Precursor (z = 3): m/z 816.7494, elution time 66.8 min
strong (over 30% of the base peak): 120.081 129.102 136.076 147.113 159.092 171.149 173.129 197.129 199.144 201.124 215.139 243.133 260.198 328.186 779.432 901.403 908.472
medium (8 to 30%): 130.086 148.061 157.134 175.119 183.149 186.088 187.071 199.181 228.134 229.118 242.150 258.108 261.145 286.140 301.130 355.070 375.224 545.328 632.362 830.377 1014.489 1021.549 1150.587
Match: YHETLGEALQGVELEFSGLDIK
Est. probability: 0.99
Could also be: none
Mods: none | Formula: C110H170N26O37 | Precursor mass error: +1.8 ppm | Protein's organism: Mus musculus | Measured neutral mass: 2447.226 Da | Cleavage: one end was not made by the enzyme
Identified fragments: 120.081 (immonium F), 136.076 (immonium Y), 129.102 (y1-H2O), 901.403 (b8), 779.432 (y7), 147.113 (y1), 243.133 (internal EL), 908.472 (y8), 260.198 (y2), 201.124 (internal VE-CO), 215.139 (internal TL), 197.129 (internal TL-H2O), 1021.549 (y9), 229.118 (internal VE), 187.071 (internal GE), 830.377 (b7), 1014.489 (b9), 632.362 (y6), 545.328 (y5), 301.130 (b2), 242.150 (internal LQ), 1150.587 (y10), 258.108 (internal GEA), 375.224 (y3), 186.088 (internal QG), 130.086 (y1-NH3), 286.140 (internal GVE)

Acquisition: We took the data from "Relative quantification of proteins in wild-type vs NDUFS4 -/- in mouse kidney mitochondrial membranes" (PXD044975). The sample was taken from Mus musculus. Sample conditions: material: kidney mitochondrial membranes; genotype: wild type; health: healthy; time: age 4-5 weeks. Enzyme: trypsin. Instrument: Q Exactive HF (fragmentation by HCD).